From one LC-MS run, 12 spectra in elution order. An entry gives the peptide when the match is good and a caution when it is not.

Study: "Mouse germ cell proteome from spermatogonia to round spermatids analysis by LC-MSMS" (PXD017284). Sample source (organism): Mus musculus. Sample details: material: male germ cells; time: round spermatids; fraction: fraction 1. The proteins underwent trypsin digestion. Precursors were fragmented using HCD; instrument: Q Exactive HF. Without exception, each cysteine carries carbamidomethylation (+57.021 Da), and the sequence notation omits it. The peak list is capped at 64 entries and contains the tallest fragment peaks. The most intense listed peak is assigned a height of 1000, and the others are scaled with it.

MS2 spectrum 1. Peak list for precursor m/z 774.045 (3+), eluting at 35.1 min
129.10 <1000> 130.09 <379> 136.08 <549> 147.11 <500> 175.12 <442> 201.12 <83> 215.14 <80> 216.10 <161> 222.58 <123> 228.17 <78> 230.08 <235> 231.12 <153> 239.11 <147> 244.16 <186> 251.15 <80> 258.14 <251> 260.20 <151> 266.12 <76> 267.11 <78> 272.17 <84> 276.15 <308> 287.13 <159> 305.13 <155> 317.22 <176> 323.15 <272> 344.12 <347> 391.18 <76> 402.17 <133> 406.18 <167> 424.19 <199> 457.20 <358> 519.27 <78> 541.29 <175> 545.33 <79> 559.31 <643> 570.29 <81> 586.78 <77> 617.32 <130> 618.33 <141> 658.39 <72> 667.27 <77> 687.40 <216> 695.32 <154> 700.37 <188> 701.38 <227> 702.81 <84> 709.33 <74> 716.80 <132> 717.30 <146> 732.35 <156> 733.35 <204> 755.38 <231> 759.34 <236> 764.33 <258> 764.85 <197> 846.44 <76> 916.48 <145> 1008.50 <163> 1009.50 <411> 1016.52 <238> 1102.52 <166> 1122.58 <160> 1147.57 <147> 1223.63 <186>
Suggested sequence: VKHQGDLSSGYMDDVKPESVK via the M+1 peak
Confidence in the match: 90%
Modifications: none | Molecular formula: C99H159N27O35S
Labelled peaks:
  129.10 y1-H2O
  130.09 y1-NH3
  136.08 immonium Y
  147.11 y1
  228.17 b2
  323.15 internal HQG
  541.29 y5-H2O
  559.31 y5
  586.78 b11^2
  687.40 y6
  1009.50 b10
  1016.52 y9
  1147.57 y10

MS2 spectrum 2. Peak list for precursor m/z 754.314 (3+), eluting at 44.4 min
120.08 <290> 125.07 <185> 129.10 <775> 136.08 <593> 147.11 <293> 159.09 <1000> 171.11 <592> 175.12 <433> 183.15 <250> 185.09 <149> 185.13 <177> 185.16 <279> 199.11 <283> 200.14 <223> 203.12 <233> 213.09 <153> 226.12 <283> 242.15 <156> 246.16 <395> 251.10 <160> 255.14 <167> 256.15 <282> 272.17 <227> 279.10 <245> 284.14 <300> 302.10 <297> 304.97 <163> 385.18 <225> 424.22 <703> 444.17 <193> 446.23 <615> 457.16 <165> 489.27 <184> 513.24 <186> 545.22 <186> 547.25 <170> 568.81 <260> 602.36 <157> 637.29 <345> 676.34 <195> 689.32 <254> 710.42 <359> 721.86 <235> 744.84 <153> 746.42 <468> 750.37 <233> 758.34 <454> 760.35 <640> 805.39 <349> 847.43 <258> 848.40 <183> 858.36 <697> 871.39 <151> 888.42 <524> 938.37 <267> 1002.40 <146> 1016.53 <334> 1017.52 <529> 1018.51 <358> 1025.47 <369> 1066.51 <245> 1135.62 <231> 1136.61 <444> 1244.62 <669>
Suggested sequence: TPWCPDEDSFHQAQDSSPR via the M+1 peak
Confidence in the match: 99%
Modifications: only the fixed ones | Molecular formula: C95H134N28O35S
Labelled peaks:
  120.08 immonium F
  159.09 immonium W
  171.11 a2
  175.12 y1
  199.11 b2
  255.14 y2-NH3
  272.17 y2
  385.18 b3
  444.17 internal PWC
  446.23 y4
  457.16 internal PDED
  513.24 y9^2
  545.22 b4
  689.32 y6
  760.35 y7
  858.36 y15^2
  871.39 y8-NH3
  888.42 y8
  938.37 y16^2
  1025.47 y9

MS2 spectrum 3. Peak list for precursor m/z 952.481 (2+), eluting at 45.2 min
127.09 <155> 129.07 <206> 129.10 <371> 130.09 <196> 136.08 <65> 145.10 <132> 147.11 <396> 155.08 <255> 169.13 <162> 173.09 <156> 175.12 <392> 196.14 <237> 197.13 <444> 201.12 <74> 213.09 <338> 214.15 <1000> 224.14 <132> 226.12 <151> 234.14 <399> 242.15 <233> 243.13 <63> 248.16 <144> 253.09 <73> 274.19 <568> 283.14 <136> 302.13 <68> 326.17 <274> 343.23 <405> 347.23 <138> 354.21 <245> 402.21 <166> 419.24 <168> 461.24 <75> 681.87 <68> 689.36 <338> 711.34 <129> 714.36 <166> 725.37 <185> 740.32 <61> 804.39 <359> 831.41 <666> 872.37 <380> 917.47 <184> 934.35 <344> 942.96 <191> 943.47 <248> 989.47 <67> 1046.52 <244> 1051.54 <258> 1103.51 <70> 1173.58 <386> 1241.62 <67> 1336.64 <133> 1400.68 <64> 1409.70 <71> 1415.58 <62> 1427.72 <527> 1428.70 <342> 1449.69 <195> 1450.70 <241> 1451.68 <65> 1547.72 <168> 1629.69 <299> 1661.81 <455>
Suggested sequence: QIPDLYPDRNESQISK via the M+1 peak
Confidence in the match: 99%
Modifications: none | Molecular formula: C82H131N23O29
Labelled peaks:
  129.10 y1-H2O
  130.09 y1-NH3
  136.08 immonium Y
  147.11 y1
  214.15 a2
  224.14 b2-H2O
  234.14 y2
  242.15 b2
  326.17 internal IPD
  347.23 y3
  725.37 y12^2
  831.41 y14^2
  942.96 precursor-H2O^2
  943.47 precursor-NH3^2
  1173.58 y10
  1336.64 y11
  1547.72 y13-NH3
  1661.81 y14

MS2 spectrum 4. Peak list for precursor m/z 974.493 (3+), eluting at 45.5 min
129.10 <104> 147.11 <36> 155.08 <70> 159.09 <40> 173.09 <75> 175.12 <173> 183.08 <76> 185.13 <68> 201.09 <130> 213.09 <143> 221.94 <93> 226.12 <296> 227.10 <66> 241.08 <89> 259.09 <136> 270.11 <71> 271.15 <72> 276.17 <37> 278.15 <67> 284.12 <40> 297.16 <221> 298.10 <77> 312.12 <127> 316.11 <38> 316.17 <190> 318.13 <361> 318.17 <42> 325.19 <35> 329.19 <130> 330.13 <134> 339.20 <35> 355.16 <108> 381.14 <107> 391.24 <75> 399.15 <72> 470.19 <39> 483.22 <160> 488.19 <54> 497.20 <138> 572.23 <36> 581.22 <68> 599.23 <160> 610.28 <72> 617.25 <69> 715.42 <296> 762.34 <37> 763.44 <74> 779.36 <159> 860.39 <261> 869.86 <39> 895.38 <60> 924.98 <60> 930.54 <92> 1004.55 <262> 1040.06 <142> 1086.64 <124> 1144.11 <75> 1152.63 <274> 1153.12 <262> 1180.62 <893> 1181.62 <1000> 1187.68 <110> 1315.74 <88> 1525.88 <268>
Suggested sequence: EAEEGTPQAPEQQPIQTGVSKPQVIMK via the M+1 peak
Confidence in the match: 99%
Modifications: none | Molecular formula: C125H206N34O44S
Labelled peaks:
  129.10 y1-H2O
  147.11 y1
  173.09 a2
  183.08 b2-H2O
  201.09 b2
  278.15 y2
  297.16 internal PQA
  298.10 internal EEG-H2O
  312.12 b3-H2O
  316.11 internal EEG
  325.19 internal PQV
  330.13 b3
  339.20 internal QPI
  355.16 internal PEQ
  391.24 y3
  483.22 internal PEQQ
  599.23 b6-H2O
  617.25 b6
  715.42 y6
  763.44 y14^2
  895.38 b9-H2O
  930.54 y8
  1004.55 y18^2
  1040.06 y19^2
  1086.64 y10
  1144.11 y21-NH3^2
  1152.63 y21^2
  1187.68 y11
  1315.74 y12
  1525.88 y14

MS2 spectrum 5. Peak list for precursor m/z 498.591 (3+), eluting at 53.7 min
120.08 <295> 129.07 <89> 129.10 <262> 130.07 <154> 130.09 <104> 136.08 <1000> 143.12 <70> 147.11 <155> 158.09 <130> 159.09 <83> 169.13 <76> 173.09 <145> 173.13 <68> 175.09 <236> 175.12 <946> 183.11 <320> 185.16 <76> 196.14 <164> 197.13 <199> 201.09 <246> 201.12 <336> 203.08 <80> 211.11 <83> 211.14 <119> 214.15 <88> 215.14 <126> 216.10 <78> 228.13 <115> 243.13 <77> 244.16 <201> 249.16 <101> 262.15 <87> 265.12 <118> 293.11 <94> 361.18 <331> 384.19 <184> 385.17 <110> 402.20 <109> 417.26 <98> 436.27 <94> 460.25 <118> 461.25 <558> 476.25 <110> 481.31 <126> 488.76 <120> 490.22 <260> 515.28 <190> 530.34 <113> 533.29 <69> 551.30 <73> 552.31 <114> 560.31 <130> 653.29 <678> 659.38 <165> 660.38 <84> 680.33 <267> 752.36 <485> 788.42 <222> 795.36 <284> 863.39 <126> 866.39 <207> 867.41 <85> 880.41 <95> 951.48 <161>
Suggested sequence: EVAELYEELKNR via the M+1 peak
Confidence in the match: 99%
Modifications: none | Molecular formula: C65H105N17O23
Labelled peaks:
  136.08 immonium Y
  158.09 y1-NH3
  175.12 y1
  201.12 a2
  211.11 b2-H2O
  417.26 y3
  476.25 y7^2
  530.34 y4
  659.38 y5
  788.42 y6
  951.48 y7

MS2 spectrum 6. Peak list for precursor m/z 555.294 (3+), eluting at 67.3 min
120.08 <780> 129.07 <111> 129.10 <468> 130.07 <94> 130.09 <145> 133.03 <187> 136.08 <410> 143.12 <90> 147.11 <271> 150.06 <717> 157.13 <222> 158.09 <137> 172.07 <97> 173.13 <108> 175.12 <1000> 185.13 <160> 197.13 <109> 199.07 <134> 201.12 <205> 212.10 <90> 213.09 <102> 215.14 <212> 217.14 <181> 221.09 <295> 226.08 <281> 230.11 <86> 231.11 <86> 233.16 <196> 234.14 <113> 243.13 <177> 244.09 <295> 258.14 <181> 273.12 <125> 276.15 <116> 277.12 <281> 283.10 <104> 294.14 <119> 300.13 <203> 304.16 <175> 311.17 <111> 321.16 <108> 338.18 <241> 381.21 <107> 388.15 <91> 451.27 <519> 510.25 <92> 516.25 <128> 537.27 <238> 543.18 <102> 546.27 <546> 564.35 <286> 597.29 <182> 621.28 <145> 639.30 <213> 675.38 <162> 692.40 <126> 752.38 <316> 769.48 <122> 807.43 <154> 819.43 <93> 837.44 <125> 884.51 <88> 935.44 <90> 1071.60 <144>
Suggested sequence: QELKDIEDQILYR via the M+1 peak
Confidence in the match: 99%
Modifications: none | Molecular formula: C73H119N19O25
Labelled peaks:
  136.08 immonium Y
  158.09 y1-NH3
  175.12 y1
  230.11 a2
  321.16 y2-NH3
  338.18 y2
  451.27 y3
  564.35 y4
  597.29 b5-NH3
  675.38 y5-NH3
  692.40 y5
  807.43 y6

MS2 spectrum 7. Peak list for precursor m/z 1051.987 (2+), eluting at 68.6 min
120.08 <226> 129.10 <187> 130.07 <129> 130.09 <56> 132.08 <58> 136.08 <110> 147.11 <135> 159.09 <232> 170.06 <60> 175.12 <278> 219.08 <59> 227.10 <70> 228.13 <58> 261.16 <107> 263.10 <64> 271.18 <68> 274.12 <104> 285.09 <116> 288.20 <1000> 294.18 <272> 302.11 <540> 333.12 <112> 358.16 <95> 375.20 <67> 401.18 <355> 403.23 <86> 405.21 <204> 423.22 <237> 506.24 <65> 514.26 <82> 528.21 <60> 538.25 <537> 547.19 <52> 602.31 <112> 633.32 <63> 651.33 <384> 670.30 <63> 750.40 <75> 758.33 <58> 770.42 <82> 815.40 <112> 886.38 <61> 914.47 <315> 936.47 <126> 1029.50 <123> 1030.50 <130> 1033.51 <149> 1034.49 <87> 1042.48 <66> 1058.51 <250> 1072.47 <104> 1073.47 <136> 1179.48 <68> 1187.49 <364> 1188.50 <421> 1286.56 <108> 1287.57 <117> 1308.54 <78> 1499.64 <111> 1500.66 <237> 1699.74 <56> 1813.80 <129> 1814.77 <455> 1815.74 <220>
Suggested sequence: SMNLRPEEDDVPWEDLR via the M+2 peak
Confidence in the match: 99%
Modifications: none | Molecular formula: C89H137N25O32S
Labelled peaks:
  159.09 immonium W
  175.12 y1
  219.08 b2
  271.18 y2-NH3
  288.20 y2
  333.12 b3
  358.16 internal EDL
  403.23 y3
  506.24 y8-H2O^2
  514.26 y4-H2O
  528.21 internal PWED
  602.31 b5
  815.40 y6
  914.47 y7
  1029.50 y8
  1030.50 y8 13C
  1042.48 precursor-NH3^2
  1072.47 b9
  1073.47 b9 13C
  1187.49 b10
  1188.50 b10 13C
  1286.56 b11
  1287.57 b11 13C
  1499.64 y12
  1500.66 y12 13C

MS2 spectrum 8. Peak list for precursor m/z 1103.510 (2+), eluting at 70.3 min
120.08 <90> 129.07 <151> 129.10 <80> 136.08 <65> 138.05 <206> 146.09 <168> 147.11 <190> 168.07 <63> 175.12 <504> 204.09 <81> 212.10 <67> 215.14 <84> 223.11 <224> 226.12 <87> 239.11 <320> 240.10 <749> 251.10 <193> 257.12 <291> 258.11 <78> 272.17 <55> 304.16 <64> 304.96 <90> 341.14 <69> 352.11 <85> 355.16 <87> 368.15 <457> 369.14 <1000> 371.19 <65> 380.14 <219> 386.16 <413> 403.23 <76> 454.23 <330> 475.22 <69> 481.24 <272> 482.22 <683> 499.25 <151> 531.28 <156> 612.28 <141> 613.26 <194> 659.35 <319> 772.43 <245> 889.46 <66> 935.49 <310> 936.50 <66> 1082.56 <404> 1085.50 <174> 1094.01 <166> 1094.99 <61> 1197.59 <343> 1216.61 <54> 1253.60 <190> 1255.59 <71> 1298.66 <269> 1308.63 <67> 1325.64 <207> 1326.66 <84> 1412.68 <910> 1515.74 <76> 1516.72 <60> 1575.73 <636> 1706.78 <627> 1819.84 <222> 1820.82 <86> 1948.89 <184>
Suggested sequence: QQEIMYSQDFYIQQVER via the M+1 peak
Confidence in the match: 99%
Modifications: none | Molecular formula: C97H145N25O32S
Labelled peaks:
  120.08 immonium F
  136.08 immonium Y
  175.12 y1
  223.11 internal YS-CO
  239.11 b2-H2O
  240.10 b2-NH3
  251.10 internal YS
  257.12 b2
  258.11 internal QE
  304.16 y2
  368.15 b3-H2O
  369.14 b3-NH3
  371.19 internal QEI
  386.16 b3
  403.23 y3
  481.24 b4-H2O
  482.22 b4-NH3
  499.25 b4
  531.28 y4
  612.28 b5-H2O
  613.26 b5-NH3
  659.35 y5
  772.43 y6
  935.49 y7
  1082.56 y8
  1094.01 precursor-H2O^2
  1197.59 y9
  1308.63 y10-NH3
  1325.64 y10
  1412.68 y11
  1575.73 y12
  1706.78 y13
  1819.84 y14
  1948.89 y15

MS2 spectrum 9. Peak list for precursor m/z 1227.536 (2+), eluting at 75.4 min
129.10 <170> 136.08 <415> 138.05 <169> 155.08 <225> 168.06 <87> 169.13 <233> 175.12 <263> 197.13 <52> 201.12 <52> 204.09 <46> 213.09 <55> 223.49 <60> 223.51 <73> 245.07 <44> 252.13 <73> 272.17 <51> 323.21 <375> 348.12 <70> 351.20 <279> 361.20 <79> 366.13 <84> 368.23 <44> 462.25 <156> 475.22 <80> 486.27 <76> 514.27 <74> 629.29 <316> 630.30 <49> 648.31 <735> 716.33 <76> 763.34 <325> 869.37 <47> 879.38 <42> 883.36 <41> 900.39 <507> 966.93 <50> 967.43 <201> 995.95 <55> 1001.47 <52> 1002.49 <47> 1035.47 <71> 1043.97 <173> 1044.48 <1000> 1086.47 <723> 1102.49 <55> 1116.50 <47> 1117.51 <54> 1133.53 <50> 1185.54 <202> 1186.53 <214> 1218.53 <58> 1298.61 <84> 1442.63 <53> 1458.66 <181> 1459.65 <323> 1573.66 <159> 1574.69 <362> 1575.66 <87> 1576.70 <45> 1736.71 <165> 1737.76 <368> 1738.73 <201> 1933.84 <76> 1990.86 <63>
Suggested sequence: YSDPGPVYDCLVWHDGETWR via the M+2 peak
Confidence in the match: 99%
Modifications: only the fixed ones | Molecular formula: C111H150N28O34S
Labelled peaks:
  136.08 immonium Y
  155.08 internal PG
  169.13 internal PV-CO
  175.12 y1
  197.13 internal PV
  213.09 internal DP
  252.13 internal PGP
  348.12 b3-H2O
  351.20 internal PGPV
  361.20 y2
  366.13 b3
  462.25 y3
  475.22 internal PVYD
  514.27 internal PGPVY
  629.29 internal PGPVYD
  630.30 y5-H2O
  648.31 y5
  716.33 b7
  763.34 y6
  879.38 b8
  883.36 y7-NH3
  900.39 y7
  966.93 y15^2
  967.43 y15^2 13C
  1035.47 y17-NH3^2
  1043.97 y17^2
  1044.48 y17^2 13C
  1086.47 y8
  1185.54 y9
  1298.61 y10
  1458.66 y11
  1459.65 y11 13C
  1573.66 y12
  1990.86 b17

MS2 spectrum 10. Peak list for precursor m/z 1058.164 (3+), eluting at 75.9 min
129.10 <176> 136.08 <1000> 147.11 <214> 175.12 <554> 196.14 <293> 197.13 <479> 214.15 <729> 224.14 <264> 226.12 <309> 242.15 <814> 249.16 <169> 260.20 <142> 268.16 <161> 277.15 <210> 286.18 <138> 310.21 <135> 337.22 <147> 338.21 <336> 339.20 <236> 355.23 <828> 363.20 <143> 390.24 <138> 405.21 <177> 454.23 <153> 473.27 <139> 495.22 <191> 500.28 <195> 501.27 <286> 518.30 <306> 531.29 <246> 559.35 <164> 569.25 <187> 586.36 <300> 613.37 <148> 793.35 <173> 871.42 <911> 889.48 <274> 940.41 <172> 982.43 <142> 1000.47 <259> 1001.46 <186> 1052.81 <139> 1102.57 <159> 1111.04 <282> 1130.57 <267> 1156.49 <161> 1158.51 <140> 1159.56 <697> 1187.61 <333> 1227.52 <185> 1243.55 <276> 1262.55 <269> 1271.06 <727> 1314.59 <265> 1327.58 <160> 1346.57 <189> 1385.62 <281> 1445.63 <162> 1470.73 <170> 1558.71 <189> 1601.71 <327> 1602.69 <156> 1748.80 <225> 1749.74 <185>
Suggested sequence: QLLYLPQIDDSHFSEAANEEPENNLER via the M+1 peak
Confidence in the match: 99%
Modifications: none | Molecular formula: C137H207N37O50
Labelled peaks:
  136.08 immonium Y
  175.12 y1
  214.15 a2
  224.14 b2-H2O
  226.12 internal PQ
  242.15 b2
  249.16 internal LY-CO
  277.15 internal LY
  337.22 b3-H2O
  338.21 b3-NH3
  339.20 internal LPQ
  355.23 b3
  390.24 internal LLY
  454.23 internal PQID
  500.28 b4-H2O
  501.27 b4-NH3
  518.30 b4
  531.29 y4
  569.25 internal PQIDD
  613.37 b5-H2O
  871.42 y7
  1000.47 y8
  1158.51 y20^2
  1243.55 y10
  1262.55 y22-NH3^2
  1271.06 y22^2
  1314.59 y11
  1385.62 y12
  1601.71 y14

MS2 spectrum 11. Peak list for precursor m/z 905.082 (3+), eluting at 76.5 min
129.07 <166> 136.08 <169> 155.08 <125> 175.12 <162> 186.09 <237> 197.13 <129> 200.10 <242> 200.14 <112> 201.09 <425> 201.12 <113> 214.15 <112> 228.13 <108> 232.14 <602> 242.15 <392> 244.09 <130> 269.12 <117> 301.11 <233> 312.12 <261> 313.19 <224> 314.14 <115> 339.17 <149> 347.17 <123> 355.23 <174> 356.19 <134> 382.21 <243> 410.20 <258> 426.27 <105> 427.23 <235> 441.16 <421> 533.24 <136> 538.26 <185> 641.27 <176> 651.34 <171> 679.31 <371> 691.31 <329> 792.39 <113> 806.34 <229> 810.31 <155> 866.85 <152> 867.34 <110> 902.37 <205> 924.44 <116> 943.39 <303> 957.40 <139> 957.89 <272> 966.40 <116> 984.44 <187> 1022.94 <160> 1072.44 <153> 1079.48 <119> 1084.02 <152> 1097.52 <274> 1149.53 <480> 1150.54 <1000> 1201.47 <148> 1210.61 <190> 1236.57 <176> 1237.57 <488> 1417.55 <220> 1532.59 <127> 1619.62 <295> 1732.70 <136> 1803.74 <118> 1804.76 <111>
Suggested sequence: GAANLQLIQALSDSEEEHDSAWDGR via the M+1 peak
Confidence in the match: 75%
Also possible: GAANLQ(+0.98)LIQALSDSEEEHDSAWDGR, 20%
Labelled peaks (best match):
  129.07 b2
  175.12 y1
  186.09 internal AN
  200.10 b3
  200.14 internal NL-CO
  201.12 internal LS
  214.15 internal LQ-CO
  228.13 internal NL
  232.14 y2
  242.15 internal LQ
  313.19 internal IQA
  347.17 y3
  355.23 internal LQL
  356.19 internal NLQ
  410.20 b5-NH3
  426.27 internal LIQA
  427.23 b5
  533.24 y4
  538.26 b6-NH3
  651.34 b7-NH3
  691.31 y6
  806.34 y7
  810.31 y14^2
  866.85 y15^2
  902.37 y16^2
  943.39 y8
  957.40 y17-H2O^2
  957.89 y17-NH3^2
  966.40 y17^2
  1022.94 y18^2
  1072.44 y9
  1079.48 y19^2
  1201.47 y10
  1417.55 y12
  1532.59 y13
  1619.62 y14
  1732.70 y15
  1803.74 y16

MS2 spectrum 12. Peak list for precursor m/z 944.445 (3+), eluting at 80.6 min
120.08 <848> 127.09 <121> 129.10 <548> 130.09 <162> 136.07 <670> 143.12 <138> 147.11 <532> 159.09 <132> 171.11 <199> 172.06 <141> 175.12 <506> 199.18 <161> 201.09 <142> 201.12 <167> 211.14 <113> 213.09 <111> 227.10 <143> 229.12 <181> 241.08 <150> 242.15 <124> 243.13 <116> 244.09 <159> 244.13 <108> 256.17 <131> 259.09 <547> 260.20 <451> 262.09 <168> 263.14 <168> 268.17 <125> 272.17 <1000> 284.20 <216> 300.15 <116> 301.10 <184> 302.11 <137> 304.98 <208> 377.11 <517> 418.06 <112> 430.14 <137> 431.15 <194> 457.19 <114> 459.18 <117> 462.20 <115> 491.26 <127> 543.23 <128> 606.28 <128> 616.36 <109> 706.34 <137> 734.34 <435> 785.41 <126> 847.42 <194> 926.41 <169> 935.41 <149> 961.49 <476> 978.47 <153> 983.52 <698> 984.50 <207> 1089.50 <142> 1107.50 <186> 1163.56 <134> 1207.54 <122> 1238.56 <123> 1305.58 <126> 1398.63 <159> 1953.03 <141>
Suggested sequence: AVIISDNAVDNDSFYVEMIQDSTQR via the M+1 peak
Confidence in the match: 80%
Also possible: AVIISDN(+0.98)AVDNDSFYVEMIQDSTQR, 10%
Labelled peaks (best match):
  120.08 immonium F
  136.07 immonium Y
  143.12 a2
  171.11 b2
  175.12 y1
  284.20 b3
  491.26 y4
  606.28 y5
  734.34 y6
  847.42 y7
  978.47 y8
  1089.50 y9-H2O
  1107.50 y9